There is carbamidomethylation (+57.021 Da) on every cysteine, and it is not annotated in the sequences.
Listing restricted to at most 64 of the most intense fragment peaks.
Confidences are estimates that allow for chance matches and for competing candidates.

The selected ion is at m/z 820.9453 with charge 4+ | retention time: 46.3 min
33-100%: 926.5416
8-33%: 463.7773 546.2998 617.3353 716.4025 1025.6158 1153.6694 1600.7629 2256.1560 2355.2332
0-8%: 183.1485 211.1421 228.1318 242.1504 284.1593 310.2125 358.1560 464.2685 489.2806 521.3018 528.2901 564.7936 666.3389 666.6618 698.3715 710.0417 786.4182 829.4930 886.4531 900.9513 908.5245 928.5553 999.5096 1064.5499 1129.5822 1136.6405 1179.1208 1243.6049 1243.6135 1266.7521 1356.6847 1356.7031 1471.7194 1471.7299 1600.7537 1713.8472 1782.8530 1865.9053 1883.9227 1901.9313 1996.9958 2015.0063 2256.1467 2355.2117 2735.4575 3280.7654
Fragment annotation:
  489.2806 y4+
  546.2998 y5+ +G
  617.3353 y6+ +A
  716.4025 y7+ +V
  829.4930 y8+ +L
  926.5416 y9+ +P
  463.7773 y9++
  1025.6158 y10+ +V
  1153.6694 y11+ +Q
  1266.7521 y12+ +L
  228.1318 b3+ +GGL
  464.2685 b5+ +VH
  698.3715 b7+ +PH
  886.4531 b9+ +TS
  564.7936 b11++ +IE
  1243.6049 b12+ +D
  1356.6847 b13+ +L
  1471.7194 b14+ +D
  1600.7629 b15+ +E
  1713.8472 b16+ +L
  900.9513 b17++ +S
  1901.9313 b18+ +T
  2015.0063 b19+ +L
  1064.5499 b20++ +L
  710.0417 b20+++
  2256.1467 b21+ +Q
  2355.2117 b22+ +V
  2735.4575 b26+
  528.2901 y5-H2O+
  908.5245 y9-H2O+
  1136.6405 y11-NH3+
  1782.8530 b17-H2O+
  1883.9227 b18-H2O+
  1996.9958 b19-H2O+
  3280.7654 precursor+
  183.1485 int PL-CO
  211.1421 int PL
  242.1504 int LQ
  310.2125 int VPL
Rank 1: GGLVHPHTSIEDLDELSTLLQVPLVAGTVNR
Posterior probability: 99%
Modifications: none; Elemental formula: C144H238N40O47; Matched intensity: 85%; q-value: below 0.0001

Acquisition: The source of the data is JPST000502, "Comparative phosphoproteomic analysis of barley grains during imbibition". The study asks how after-ripening, which reduces grain dormancy, changes phosphosignaling in barley embryos during water imbibition. Freshly harvested and after-ripened half-grains were imbibed for 0, 1, 3 and 10 h, and the phosphoproteomes of the dissected embryos were compared. Recorded for this sample: organism: Hordeum vulgare; strain: Golden Promise; material: embryo; extract: phosphopeptide enrichment (HAMMOC, titania). The peptides come from proteins digested with trypsin. What were the spectra measured on? TripleTOF 5600.